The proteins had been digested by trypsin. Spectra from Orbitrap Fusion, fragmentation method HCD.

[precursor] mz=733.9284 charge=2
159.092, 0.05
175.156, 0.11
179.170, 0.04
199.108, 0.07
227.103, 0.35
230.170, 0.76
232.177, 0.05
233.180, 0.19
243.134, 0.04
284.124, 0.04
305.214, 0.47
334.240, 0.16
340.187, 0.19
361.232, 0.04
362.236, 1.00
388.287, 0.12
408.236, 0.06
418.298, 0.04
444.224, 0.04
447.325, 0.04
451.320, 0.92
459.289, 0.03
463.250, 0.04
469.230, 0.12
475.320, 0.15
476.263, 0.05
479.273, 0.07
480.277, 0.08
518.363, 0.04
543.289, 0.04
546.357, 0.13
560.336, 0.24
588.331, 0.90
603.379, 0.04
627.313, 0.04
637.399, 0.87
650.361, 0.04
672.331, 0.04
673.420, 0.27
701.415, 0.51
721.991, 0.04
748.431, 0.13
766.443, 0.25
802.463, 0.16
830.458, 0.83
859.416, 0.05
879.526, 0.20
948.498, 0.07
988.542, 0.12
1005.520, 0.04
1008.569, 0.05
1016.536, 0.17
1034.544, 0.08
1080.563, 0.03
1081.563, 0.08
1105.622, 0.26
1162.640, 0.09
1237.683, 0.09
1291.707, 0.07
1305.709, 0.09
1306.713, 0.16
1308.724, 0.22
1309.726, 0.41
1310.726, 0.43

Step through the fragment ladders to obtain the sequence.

The precursor's neutral mass is 1465.842 Da, given m/z 733.9284 and charge 2+.

The y ions, taken from the C-terminus, build up from water plus a proton (19.018):
y1 451.320: +432.302 = K(+304.21)
y2 637.399: +186.079 = W
y3 766.443: +129.044 = E
y4 879.526: +113.083 = L/I
y5 1008.569: +129.043 = E
y6 1105.622: +97.053 = P
Gap between the last y ion and the whole peptide (MH+): 361.23 = G with the terminal +304.21

b ladder, read from the N-terminal end, beginning with a proton (1.007):
b1 362.236: +361.229 = G with the terminal +304.21
b2 459.289: +97.053 = P
b3 588.331: +129.042 = E
b4 701.415: +113.084 = L/I
b5 830.458: +129.043 = E
b6 1016.536: +186.078 = W
Between the last b ion and the whole peptide (MH+ - H2O): 432.30 = K(+304.21)

Calculated mass 1465.843 Da; matched peptide [TMTpro]-GPELEWK[TMTpro]. The mass differences alone cannot distinguish L from I.

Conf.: 99%
Peak assignments: W immonium at 159.092 | int(PE-CO) at 199.108 | int(PE) at 227.103 | int(EL) at 243.134 | cleaved tag at 305.214 | a1+ at 334.240 | int(PEL) at 340.187 | b1+ at 362.236 | y1+ at 451.320 | b2+ at 459.289 | int(PELE) at 469.230 | a3+ at 560.336 | b3+ at 588.331 | y2+ at 637.399 | a4+ at 673.420 | b4+ at 701.415 | y3-H2O+ at 748.431 | y3+ at 766.443 | a5+ at 802.463 | b5+ at 830.458 | y4+ at 879.526 | a6+ at 988.542 | y5+ at 1008.569 | b6+ at 1016.536 | y6+ at 1105.622